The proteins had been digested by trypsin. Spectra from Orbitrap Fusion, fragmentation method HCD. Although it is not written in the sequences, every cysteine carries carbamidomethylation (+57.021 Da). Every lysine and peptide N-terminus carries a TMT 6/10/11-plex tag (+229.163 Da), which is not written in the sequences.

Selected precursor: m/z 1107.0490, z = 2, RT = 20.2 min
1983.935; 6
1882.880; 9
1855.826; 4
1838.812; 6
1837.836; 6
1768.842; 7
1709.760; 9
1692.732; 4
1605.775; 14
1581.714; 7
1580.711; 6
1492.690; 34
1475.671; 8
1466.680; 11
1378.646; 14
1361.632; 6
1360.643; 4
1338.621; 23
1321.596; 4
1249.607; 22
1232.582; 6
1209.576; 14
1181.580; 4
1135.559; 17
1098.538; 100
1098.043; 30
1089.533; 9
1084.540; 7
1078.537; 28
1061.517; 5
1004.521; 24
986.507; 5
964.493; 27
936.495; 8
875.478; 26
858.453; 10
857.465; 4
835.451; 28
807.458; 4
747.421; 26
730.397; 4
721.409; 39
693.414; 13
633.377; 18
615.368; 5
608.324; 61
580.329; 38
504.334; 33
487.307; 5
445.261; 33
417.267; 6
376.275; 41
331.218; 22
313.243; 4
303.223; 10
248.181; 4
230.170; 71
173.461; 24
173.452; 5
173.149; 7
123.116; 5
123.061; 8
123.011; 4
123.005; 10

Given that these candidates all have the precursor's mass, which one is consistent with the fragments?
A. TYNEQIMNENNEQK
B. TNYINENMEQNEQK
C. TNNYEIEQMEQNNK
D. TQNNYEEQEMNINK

Chosen: B (TNYINENMEQNEQK).

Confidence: confident
Peak labels: 230.170 [cleaved tag], 303.223 [a1+], 331.218 [b1+], 376.275 [y1+], 417.267 [a2+], 445.261 [b2+], 487.307 [y2-NH3+], 504.334 [y2+], 580.329 [a3+], 608.324 [b3+], 615.368 [y3-H2O+], 633.377 [y3+], 693.414 [a4+], 721.409 [b4+], 730.397 [y4-NH3+], 747.421 [y4+], 807.458 [a5+], 835.451 [b5+], 857.465 [y5-H2O+], 858.453 [y5-NH3+], 875.478 [y5+], 936.495 [a6+], 964.493 [b6+], 986.507 [y6-H2O+], 1004.521 [y6+], 1061.517 [b7-NH3+], 1078.537 [b7+], 1098.043 [precursor-H2O++], 1098.538 [precursor-NH3++], 1135.559 [y7+], 1181.580 [a8+], 1209.576 [b8+], 1232.582 [y8-NH3+], 1249.607 [y8+], 1321.596 [b9-NH3+], 1338.621 [b9+], 1360.643 [y9-H2O+], 1361.632 [y9-NH3+], 1378.646 [y9+], 1466.680 [b10+], 1475.671 [y10-NH3+], 1492.690 [y10+], 1580.711 [b11+], 1581.714 [b11+ M+1], 1605.775 [y11+], 1692.732 [b12-NH3+], 1709.760 [b12+], 1768.842 [y12+], 1837.836 [b13+], 1882.880 [y13+]